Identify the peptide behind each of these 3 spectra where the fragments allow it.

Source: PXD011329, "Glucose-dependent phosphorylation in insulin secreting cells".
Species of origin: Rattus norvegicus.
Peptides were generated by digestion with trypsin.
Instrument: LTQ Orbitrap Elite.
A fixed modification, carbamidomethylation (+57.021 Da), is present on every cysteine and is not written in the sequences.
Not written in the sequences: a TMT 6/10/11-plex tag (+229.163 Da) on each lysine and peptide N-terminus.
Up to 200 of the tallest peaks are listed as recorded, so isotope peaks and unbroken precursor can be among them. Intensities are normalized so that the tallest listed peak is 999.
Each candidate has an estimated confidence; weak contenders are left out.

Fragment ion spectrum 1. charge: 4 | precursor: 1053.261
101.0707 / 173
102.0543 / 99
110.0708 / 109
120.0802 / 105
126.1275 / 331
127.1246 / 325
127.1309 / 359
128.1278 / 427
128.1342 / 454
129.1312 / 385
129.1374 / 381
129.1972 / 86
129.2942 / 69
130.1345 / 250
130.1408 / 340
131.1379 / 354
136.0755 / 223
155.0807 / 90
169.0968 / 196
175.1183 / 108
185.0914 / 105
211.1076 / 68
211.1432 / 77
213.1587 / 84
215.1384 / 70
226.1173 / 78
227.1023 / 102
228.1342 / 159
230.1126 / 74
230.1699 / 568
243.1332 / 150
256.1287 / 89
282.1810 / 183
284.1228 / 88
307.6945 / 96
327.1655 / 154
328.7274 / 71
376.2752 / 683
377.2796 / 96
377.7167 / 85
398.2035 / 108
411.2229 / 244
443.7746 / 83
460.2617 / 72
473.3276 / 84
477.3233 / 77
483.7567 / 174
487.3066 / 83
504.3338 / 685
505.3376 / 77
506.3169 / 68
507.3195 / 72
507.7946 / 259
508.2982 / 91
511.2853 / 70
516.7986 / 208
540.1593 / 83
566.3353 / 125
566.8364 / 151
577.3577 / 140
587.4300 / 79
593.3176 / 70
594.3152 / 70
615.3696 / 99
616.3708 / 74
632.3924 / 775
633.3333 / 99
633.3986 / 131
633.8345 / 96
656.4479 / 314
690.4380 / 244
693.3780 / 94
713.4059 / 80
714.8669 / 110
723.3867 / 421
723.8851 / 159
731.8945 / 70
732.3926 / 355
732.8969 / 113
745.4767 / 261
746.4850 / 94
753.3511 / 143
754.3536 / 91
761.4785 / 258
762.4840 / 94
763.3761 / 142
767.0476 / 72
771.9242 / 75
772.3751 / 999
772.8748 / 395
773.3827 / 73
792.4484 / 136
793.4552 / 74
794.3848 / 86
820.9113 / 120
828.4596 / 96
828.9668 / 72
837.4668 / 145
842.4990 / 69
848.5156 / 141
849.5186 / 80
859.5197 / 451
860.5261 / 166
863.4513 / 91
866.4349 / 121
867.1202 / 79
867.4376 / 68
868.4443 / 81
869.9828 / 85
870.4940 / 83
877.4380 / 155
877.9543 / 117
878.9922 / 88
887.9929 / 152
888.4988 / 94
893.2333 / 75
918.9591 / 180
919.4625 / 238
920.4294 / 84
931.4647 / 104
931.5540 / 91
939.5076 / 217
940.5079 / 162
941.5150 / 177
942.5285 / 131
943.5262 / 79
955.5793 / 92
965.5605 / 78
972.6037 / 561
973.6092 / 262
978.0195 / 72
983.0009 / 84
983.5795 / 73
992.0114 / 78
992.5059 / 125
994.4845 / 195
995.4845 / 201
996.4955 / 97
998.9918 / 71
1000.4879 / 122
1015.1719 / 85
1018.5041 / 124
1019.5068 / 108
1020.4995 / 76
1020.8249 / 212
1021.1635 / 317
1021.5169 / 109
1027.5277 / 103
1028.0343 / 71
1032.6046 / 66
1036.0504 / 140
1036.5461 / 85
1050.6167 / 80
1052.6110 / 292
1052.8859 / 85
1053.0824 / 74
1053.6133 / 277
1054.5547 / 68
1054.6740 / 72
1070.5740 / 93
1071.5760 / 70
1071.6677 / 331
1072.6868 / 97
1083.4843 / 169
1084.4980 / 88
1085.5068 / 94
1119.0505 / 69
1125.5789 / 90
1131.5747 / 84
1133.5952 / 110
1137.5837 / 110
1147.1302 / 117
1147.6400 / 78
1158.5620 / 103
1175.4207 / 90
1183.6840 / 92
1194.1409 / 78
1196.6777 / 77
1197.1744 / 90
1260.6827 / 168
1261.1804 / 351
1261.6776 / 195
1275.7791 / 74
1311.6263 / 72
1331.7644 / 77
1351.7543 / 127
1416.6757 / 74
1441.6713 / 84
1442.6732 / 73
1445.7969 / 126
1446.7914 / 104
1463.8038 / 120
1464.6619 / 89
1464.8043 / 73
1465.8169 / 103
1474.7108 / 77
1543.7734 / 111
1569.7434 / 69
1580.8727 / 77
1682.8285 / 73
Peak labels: 376.2752 is y1 +K; 504.3338 is y2 +Q; 632.3924 is y3 +Q; 745.4767 is y4 +L; 859.5197 is y5 +N; 972.6037 is y6 +L; 1071.6677 is y7 +V; 587.4300 is b1 +K; 377.7167 is b2^2 +S[+79.9663]; 483.7567 is b4^2 +PD; 633.3333 is b7^2 +LGE; 714.8669 is b8^2 +Y; 772.3751 is b9^2 +D; 877.4380 is b11^2 +PL; 487.3066 is y2-NH3; 615.3696 is y3-NH3; 842.4990 is y5-NH3; 955.5793 is y6-NH3; 656.4479 is b2-H3PO4; 328.7274 is b2-H3PO4^2; 723.3867 is b9-H3PO4^2; 763.3761 is b9-H2O^2; 828.4596 is b11-H3PO4^2; 868.4443 is b11-H2O^2; 918.9591 is b12-H3PO4^2; 983.0009 is b13-H3PO4^2; 1018.5041 is b14-H3PO4^2; 211.1432 is internal PL; 213.1587 is internal LV; 228.1342 is internal LN; 101.0707 is imm. Q; 102.0543 is imm. E; 136.0755 is imm. Y; 230.1699 is whole tag; 126.1275 is reporter ion; 127.1246 is reporter ion; 127.1309 is reporter ion; 128.1278 is reporter ion; 128.1342 is reporter ion; 129.1312 is reporter ion; 129.1374 is reporter ion; 130.1345 is reporter ion; 130.1408 is reporter ion; 131.1379 is reporter ion; 377.2796 is y1 13C; 505.3376 is y2 13C; 616.3708 is y3-NH3 13C; 633.3986 is y3 13C; 633.8345 is b7^2 13C; 723.8851 is b9-H3PO4^2 13C; 746.4850 is y4 13C; 772.8748 is b9^2 13C; 773.3827 is b9^2 13C2; 828.9668 is b11-H3PO4^2 13C; 860.5261 is y5 13C; 919.4625 is b12-H3PO4^2 13C; 973.6092 is y6 13C
What it could be:
- KS[+79.9663]PDLGEYDPLT[+79.9663]QADSDESEDDLVLNLQQK - 40%
- KS[+79.9663]PDLGEYDPLTQADSDES[+79.9663]EDDLVLNLQQK - 30%
- KS[+79.9663]PDLGEYDPLTQADS[+79.9663]DESEDDLVLNLQQK - 25%
Species: Rattus norvegicus

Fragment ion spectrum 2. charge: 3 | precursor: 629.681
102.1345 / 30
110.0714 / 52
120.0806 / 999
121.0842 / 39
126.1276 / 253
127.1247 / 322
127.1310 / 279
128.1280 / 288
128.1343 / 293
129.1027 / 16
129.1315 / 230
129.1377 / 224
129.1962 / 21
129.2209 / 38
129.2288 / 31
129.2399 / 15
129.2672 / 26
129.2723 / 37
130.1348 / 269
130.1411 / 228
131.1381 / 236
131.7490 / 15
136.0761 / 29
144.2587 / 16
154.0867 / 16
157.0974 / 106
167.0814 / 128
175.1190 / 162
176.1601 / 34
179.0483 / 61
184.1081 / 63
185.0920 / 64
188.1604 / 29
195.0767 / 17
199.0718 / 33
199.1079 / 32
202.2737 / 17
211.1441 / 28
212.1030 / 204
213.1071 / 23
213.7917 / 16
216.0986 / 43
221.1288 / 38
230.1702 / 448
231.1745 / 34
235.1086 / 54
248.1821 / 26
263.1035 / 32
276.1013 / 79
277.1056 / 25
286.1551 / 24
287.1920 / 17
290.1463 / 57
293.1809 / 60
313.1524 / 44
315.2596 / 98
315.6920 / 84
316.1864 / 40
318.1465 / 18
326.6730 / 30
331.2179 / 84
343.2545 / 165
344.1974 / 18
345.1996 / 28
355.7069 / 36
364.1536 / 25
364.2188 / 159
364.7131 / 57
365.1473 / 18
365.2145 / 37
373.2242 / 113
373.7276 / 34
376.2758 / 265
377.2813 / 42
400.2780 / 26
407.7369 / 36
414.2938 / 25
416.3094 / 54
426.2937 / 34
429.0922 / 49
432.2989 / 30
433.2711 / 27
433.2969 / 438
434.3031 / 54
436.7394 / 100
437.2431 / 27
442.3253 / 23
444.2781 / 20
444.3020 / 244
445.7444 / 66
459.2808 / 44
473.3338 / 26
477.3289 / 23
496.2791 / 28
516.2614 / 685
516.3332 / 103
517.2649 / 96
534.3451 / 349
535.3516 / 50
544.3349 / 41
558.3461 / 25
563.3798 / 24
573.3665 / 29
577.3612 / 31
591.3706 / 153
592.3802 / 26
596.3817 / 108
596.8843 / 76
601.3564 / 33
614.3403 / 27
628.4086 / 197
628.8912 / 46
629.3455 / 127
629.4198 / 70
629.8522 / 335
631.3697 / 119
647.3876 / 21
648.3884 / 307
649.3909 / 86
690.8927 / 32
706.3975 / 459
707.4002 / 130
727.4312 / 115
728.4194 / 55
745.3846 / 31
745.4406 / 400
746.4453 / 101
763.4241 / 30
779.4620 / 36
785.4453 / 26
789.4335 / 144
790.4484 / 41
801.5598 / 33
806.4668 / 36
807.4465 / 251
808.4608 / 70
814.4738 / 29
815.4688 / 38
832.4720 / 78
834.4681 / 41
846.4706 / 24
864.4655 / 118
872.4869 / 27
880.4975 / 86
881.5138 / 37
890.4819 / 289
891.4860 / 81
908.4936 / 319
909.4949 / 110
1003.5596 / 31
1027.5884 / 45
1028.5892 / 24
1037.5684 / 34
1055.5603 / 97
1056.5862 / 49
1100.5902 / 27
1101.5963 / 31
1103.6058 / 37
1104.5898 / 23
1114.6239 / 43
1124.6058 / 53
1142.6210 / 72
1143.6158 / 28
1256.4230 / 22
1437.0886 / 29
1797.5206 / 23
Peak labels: 376.2758 is y1 +K; 433.2969 is y2 +G; 534.3451 is y3 +T; 648.3884 is y4 +N; 745.4406 is y5 +P; 373.2242 is y5^2; 832.4720 is y6 +S; 343.2545 is b1 +L; 444.3020 is b2 +T; 591.3706 is b3 +F; 706.3975 is b4 +D; 807.4465 is b5 +T; 908.4936 is b6 +T; 1055.5603 is b7 +F; 516.3332 is y3-H2O; 315.6920 is y4-H2O^2; 316.1864 is y4-NH3^2; 727.4312 is y5-H2O; 728.4194 is y5-NH3; 364.2188 is y5-H2O^2; 364.7131 is y5-NH3^2; 407.7369 is y6-H2O^2; 426.2937 is b2-H2O; 789.4335 is b5-H2O; 890.4819 is b6-H2O; 315.2596 is a1; 416.3094 is a2; 563.3798 is a3; 880.4975 is a6; 157.0974 is internal SP-CO; 167.0814 is internal SP-H2O; 184.1081 is internal PN-CO; 185.0920 is internal SP; 212.1030 is internal PN; 216.0986 is internal NT; 235.1086 is internal FS; 263.1035 is internal FD; 313.1524 is internal PNT; 364.1536 is internal TFD; 120.0806 is imm. F; 230.1702 is whole tag; 126.1276 is reporter ion; 127.1247 is reporter ion; 127.1310 is reporter ion; 128.1280 is reporter ion; 128.1343 is reporter ion; 129.1315 is reporter ion; 129.1377 is reporter ion; 130.1348 is reporter ion; 130.1411 is reporter ion; 131.1381 is reporter ion; 121.0842 is imm. F 13C; 213.1071 is internal PN 13C; 231.1745 is whole tag 13C; 365.2145 is y5-NH3^2 13C; 373.7276 is y5^2 13C; 377.2813 is y1 13C; 434.3031 is y2 13C; 535.3516 is y3 13C; 649.3909 is y4 13C; 707.4002 is b4 13C; 746.4453 is y5 13C; 891.4860 is b6-H2O 13C; 909.4949 is b6 13C
What it could be:
- LTFDTTFSPNTGK - 99%
Molecular formula: C80[13C]8H137N17[15N]2O26 | Matched intensity: 67% | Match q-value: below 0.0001 | Species: Rattus norvegicus

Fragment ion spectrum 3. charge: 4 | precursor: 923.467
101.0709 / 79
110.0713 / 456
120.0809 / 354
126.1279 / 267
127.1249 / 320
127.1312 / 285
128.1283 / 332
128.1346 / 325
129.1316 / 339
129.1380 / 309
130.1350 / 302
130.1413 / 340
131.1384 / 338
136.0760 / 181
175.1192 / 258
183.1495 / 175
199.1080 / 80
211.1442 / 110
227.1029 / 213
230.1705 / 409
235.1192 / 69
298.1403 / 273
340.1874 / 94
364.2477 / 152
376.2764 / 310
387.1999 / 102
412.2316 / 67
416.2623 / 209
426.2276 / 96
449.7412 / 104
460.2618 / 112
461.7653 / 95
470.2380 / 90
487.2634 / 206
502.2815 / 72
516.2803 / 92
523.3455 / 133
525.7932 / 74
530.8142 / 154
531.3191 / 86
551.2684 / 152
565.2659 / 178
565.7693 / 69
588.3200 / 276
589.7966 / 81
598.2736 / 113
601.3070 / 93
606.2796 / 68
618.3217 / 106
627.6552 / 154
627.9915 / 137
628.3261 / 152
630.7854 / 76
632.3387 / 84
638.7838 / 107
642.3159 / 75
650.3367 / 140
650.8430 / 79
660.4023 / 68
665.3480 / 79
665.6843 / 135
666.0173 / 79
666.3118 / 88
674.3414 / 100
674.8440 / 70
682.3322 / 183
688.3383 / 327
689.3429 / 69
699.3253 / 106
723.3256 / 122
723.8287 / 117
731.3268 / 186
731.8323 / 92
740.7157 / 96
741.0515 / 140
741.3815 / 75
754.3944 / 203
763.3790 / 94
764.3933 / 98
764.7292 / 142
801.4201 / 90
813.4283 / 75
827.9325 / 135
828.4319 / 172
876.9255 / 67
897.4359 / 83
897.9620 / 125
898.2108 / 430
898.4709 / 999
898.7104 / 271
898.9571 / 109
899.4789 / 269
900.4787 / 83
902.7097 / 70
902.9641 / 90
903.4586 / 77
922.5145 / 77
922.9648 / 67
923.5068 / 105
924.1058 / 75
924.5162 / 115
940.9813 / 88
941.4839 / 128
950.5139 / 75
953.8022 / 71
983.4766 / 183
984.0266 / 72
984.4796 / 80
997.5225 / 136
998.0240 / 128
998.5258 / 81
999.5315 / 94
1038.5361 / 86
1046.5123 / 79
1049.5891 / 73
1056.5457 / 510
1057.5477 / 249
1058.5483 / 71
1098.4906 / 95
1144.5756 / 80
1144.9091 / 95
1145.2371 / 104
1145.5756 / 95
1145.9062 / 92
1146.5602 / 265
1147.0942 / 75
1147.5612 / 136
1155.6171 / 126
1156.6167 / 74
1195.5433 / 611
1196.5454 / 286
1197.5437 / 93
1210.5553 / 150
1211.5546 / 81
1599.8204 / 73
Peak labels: 175.1192 is y1 +R; 487.2634 is y4 +PSQ; 601.3070 is y5 +N; 688.3383 is y6 +S; 801.4201 is y7 +I; 898.4709 is y8 +P; 449.7412 is y8^2; 999.5315 is y9 +T; 1056.5457 is y10 +G; 1155.6171 is y11 +V; 1599.8204 is y15; 1038.5361 is y19^2; 460.2618 is b2 +TE; 588.3200 is b3 +Q; 876.9255 is b13^2; 1046.5123 is b16^2 +PEL; 470.2380 is y4-NH3; 754.3944 is b5-H3PO4; 950.5139 is b7-H3PO4; 1049.5891 is b8-H3PO4; 827.9325 is b13-H3PO4^2; 940.9813 is b15-H3PO4^2; 997.5225 is b16-H3PO4^2; 298.1403 is internal PEA; 340.1874 is internal PEL; 101.0709 is imm. Q; 110.0713 is imm. H; 120.0809 is imm. F; 230.1705 is whole tag; 126.1279 is reporter ion; 127.1249 is reporter ion; 127.1312 is reporter ion; 128.1283 is reporter ion; 128.1346 is reporter ion; 129.1316 is reporter ion; 129.1380 is reporter ion; 130.1350 is reporter ion; 130.1413 is reporter ion; 131.1384 is reporter ion; 689.3429 is y6 13C; 828.4319 is b13-H3PO4^2 13C; 899.4789 is y8 13C; 900.4787 is y8 13C2; 941.4839 is b15-H3PO4^2 13C; 998.0240 is b16-H3PO4^2 13C; 998.5258 is b16-H3PO4^2 13C2; 1057.5477 is y10 13C; 1058.5483 is y10 13C2; 1156.6167 is y11 13C
What it could be:
- TEQPS[+79.9663]PVVHSFPHPELPEAFVGTPISNPSQR - 90%
Molecular formula: C160[13C]4H250N42[15N]O52P | Matched intensity: 49% | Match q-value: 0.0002